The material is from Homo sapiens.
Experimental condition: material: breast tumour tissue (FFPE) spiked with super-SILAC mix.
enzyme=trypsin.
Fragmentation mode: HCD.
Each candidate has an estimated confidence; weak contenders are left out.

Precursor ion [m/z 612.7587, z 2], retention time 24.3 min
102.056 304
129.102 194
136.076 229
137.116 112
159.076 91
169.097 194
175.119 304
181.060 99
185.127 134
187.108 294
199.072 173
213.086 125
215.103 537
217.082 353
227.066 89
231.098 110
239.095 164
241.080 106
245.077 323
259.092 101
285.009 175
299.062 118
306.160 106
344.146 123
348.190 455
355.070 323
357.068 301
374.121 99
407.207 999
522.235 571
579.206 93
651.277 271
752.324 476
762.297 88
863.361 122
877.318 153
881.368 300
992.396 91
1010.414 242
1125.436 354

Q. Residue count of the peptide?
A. The peptide has 10 residues.

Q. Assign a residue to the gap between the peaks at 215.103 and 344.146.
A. With a residue mass of 129.043, glutamate (E) matches the gap of 129.043.

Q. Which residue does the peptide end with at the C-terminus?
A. R = arginine.

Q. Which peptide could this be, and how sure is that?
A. VDEETEN[Deamidated]TMR [0.99]

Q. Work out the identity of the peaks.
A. 407.207 y3, 522.235 y4, 215.103 b2, 752.324 y6, 1125.436 y9, 217.082 int(N[Deamidated]T), 245.077 int(DE), 175.119 y1, 102.056 E immonium, 881.368 y7, 187.108 a2, 651.277 y5, 1010.414 y8, 199.072 int(N[Deamidated]T-H2O), 213.086 int(ET-H2O), 344.146 b3, 863.361 y7-H2O, 231.098 int(ET), 241.080 int(EE-H2O), 306.160 y2, 259.092 int(EE), 374.121 int(DEE), 992.396 y8-H2O, 227.066 int(DE-H2O)

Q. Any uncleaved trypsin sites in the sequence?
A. Missed sites: 0.

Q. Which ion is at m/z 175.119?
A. m/z 175.119 represents y1, namely the last residue (R), charge 1+.

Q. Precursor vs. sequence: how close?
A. The mass error is +4.3 ppm, as the calculated m/z is 612.7561.

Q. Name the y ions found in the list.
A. y1, y2, y3, y4, y5, y6, y7, y8 and y9.